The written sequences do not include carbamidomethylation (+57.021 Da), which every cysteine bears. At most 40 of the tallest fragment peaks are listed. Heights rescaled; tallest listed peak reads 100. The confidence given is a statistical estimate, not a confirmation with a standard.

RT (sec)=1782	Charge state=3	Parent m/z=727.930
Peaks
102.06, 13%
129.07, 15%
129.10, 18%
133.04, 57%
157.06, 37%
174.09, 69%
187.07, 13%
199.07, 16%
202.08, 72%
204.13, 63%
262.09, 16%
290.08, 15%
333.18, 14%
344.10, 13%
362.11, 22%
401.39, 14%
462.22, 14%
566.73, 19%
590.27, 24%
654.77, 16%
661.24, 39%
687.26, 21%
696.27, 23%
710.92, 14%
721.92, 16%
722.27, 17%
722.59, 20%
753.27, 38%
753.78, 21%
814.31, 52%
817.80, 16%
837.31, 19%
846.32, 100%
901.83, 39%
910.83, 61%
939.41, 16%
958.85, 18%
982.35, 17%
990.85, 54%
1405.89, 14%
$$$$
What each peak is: y2 +GK at 204.13, y3 +E at 333.18, y4 +E at 462.22, y5 +Q at 590.27, y9++ at 566.73, y13++ at 817.80, y14++ +G at 846.32, y16++ +CE at 990.85, b2 +NS at 202.08, b3 +C at 362.11, y1-H2O at 129.10, y8-CH4SO at 939.41, y11-NH3++ at 687.26, y14-CH4SO++ at 814.31, y14-H2O++ at 837.31, y15-H2O++ at 901.83, y16-CH4SO++ at 958.85, b3-H2O at 344.10, a2 at 174.09, precursor-H2O+++ at 721.92, EG internal at 187.07, CE-CO internal at 262.09, CE internal at 290.08, immonium E at 102.06, immonium C(cam) at 133.04
Peptide: NSCEGEDEEEM[+15.9949]EHQEEGK
Probability: 99%
Also possible: none found
Calculated monoisotopic mass: 2180.7746 Da; Explained intensity: 69%; Backbone bonds with an ion: 9 of 17; From protein: Ubiquitin carboxyl-terminal hydrolase 4 (USP4, Q13107); Taxon: Homo sapiens

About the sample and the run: Biological source: Homo sapiens. Conditions of this sample: material: colorectal tissue, microdissected cells (FFPE); clinical group: cancer. The enzyme used for digestion was trypsin. Fragmentation type: HCD.